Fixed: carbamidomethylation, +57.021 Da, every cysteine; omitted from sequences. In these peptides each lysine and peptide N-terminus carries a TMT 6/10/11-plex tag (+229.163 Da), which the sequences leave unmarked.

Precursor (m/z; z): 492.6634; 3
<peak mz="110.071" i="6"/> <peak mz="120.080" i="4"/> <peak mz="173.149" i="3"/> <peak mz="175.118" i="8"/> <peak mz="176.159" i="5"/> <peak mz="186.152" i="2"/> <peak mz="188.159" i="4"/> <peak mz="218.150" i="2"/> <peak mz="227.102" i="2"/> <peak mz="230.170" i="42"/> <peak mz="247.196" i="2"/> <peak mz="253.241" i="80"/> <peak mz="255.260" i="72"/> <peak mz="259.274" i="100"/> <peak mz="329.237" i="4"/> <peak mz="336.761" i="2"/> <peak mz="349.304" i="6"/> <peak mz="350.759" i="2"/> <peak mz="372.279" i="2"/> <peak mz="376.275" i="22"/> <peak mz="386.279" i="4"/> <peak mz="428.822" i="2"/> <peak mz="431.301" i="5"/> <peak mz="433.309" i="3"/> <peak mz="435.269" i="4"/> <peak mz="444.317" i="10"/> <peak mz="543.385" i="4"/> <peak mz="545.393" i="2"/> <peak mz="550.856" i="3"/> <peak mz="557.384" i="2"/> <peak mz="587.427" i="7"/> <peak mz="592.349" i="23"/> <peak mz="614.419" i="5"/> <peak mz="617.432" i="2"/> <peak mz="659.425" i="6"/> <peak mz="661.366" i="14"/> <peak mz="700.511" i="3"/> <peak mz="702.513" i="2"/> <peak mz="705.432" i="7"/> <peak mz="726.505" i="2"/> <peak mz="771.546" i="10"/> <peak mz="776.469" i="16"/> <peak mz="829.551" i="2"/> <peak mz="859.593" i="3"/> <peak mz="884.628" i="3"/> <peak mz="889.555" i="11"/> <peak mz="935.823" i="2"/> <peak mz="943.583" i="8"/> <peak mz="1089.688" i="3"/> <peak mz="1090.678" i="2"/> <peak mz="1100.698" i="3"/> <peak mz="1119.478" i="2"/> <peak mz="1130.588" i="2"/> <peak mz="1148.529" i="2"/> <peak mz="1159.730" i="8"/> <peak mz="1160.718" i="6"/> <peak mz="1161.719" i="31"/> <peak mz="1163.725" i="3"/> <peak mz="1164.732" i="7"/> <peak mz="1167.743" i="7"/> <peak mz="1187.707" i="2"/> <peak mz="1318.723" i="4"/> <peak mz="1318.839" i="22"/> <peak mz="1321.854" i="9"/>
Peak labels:
whole tag 230.170
b2++ 350.759
y1 376.275
b3++ 386.279
b6++ 550.856
b1 587.427
y3 592.349
b2 700.511
y4 705.432
b3 771.546
y5 776.469
b4 884.628
y6 889.555
b6 1100.698
Proposed peptide: KIAITDK [highly likely]
PTMs: only the fixed ones
Formula: C59[13C]12H125N12[15N]3O17
Calculated mass: 1474.9691 Da
Share of listed intensity explained: 24%
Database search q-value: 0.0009
Taxon: Mytilus galloprovincialis
Observed mass: 1474.968 Da

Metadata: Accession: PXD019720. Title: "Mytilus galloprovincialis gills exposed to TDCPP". Origin (species): Mytilus galloprovincialis. Gill proteins extracted in urea/thiourea/CHAPS, pooled (4 gills), acetone-precipitated, reduced, alkylated, trypsin-digested, TMT6plex-labelled, high-pH reversed-phase fractionated (8 fractions); nanoLC-MS/MS on an LTQ Orbitrap Elite. Conditions of this sample: run type: fraction series; material: gills; mixed conditions: control, solvent control (acetone) and TDCPP 10 µg/L at 7 and 28 days; extract: high pH reversed-phase peptide fraction; fraction: fraction 7. Proteins were cut into peptides with trypsin. Instrument: LTQ Orbitrap Elite.